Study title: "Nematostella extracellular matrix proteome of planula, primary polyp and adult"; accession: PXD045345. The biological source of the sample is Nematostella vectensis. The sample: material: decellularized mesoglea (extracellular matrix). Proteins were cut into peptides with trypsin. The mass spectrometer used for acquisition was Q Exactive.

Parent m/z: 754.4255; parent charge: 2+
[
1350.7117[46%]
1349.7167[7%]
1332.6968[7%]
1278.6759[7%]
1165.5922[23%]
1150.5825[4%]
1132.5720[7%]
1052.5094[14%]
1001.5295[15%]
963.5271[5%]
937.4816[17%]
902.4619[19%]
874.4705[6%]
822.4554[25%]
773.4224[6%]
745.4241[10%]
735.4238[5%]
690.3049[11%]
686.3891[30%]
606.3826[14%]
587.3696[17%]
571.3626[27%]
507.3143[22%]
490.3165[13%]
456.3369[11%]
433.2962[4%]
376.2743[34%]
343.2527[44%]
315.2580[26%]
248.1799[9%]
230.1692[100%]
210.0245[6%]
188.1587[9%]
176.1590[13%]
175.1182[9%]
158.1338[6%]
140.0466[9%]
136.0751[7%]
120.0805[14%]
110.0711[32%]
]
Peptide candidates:
1. (tmt)-IIDDSEVMK(tmt) (0.99)
Modified residues: a TMT 6/10/11-plex tag on the N-terminus and a TMT 6/10/11-plex tag on K9; Molecular formula: C60[13C]8H116N12[15N]2O21S; Monoisotopic mass: 1506.8369 Da; Precursor mass error: -0.3 ppm; Cleavages seen: 8 of 8; Protein: Uncharacterized protein (NEMVEDRAFT_v1g200013, A7RP78); Residues: 65-73; Order not shown by the fragments: none
Identified fragments:
ion	m/z
y1	376.2743
y2	507.3143
y3	606.3826
y4	735.4238
y5	822.4554
y6	937.4816
y7	1052.5094
y8	1165.5922
b1	343.2527
b2	456.3369
b3	571.3626
b4	686.3891
b5	773.4224
b6	902.4619
b7	1001.5295
b8	1132.5720
a1	315.2580
a6	874.4705
precursor-H2O++	745.4241
tag ion	230.1692